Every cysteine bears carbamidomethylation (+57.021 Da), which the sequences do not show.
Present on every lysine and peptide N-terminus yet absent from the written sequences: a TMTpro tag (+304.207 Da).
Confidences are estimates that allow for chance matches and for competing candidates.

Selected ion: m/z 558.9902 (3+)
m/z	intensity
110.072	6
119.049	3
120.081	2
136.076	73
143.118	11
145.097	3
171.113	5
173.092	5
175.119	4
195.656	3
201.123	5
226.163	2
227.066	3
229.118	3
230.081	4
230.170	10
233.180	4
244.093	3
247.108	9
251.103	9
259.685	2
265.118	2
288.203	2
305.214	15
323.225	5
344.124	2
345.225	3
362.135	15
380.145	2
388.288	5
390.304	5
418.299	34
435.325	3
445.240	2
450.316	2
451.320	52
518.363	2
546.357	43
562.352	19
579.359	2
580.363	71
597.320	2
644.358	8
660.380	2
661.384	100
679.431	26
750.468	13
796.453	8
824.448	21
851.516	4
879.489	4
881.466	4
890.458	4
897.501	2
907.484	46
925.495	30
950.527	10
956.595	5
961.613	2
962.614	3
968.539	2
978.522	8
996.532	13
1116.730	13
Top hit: LQDYTAVEK (confidence 99%)
PTMs: only the fixed ones
Theoretical neutral mass: 1673.9485 Da
Mass error: +0.1 ppm
Backbone bonds with an ion: 8 of 8
Source protein: Titin (TTN, A0A9F5I8Y1)
Residues: 11316-11324
Taxon: Python bivittatus
Precursor neutral mass: 1673.949 Da
Residues whose order the peaks leave open: none
Peak annotations: 136.076 [immonium Y]; 143.118 [int AV-CO]; 145.097 [int TA-CO]; 171.113 [int AV]; 173.092 [int TA]; 201.123 [int VE-CO]; 226.163 [y(1)++]; 229.118 [int VE]; 244.093 [int QD]; 247.108 [int YT-H2O]; 265.118 [int YT]; 305.214 [whole tag]; 362.135 [int DYT-H2O]; 380.145 [int DYT]; 390.304 [a(1)+]; 418.299 [b(1)+]; 451.320 [y(1)+]; 518.363 [a(2)+]; 546.357 [b(2)+]; 562.352 [y(2)-H2O+]; 580.363 [y(2)+]; 644.358 [b(3)-NH3+]; 661.384 [b(3)+]; 679.431 [y(3)+]; 750.468 [y(4)+]; 796.453 [a(4)+]; 824.448 [b(4)+]; 851.516 [y(5)+]; 897.501 [a(5)+]; 907.484 [b(5)-H2O+]; 925.495 [b(5)+]; 968.539 [a(6)+]; 978.522 [b(6)-H2O+]; 996.532 [b(6)+]

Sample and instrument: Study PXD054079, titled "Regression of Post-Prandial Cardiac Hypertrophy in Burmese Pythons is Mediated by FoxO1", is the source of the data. The sample originates from Python bivittatus. Recorded for this sample: material: heart ventricle tissue; mixed: pooled feeding timepoints (TMT multiplex). The peptides result from digestion with trypsin. Spectra were acquired on Q Exactive HF-X. The software merged each recognised isotope cluster into one peak at charge 1.